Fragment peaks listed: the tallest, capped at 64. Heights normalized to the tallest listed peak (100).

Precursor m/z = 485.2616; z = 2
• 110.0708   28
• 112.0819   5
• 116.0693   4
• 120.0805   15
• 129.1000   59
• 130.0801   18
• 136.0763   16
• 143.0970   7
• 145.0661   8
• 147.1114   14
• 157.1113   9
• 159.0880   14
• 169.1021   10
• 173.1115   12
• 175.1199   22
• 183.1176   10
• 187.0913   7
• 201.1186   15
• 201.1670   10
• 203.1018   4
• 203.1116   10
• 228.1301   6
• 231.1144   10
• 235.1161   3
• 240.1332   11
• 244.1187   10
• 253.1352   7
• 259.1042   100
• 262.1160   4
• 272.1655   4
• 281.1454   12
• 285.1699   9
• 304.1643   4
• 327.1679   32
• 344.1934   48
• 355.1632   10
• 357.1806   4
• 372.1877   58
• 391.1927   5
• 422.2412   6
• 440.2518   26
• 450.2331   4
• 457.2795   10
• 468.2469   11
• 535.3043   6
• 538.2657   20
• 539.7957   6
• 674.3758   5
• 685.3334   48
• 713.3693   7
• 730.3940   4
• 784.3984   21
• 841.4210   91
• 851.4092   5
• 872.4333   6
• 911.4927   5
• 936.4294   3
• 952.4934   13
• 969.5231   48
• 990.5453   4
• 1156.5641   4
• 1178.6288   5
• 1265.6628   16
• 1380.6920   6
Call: KGVFFSER
Confidence: high, 99%
Mods: none; Theoretical neutral mass: 968.5080 Da; Backbone bonds with an ion: 7 of 7; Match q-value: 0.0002; Residues the ladder does not order: none
Peak assignments:
120.08 → imm F
175.12 → y1
304.16 → y2
391.19 → y3
538.27 → y4
685.33 → y5
784.40 → y6
841.42 → y7
969.52 → precursor

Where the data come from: Digested with trypsin.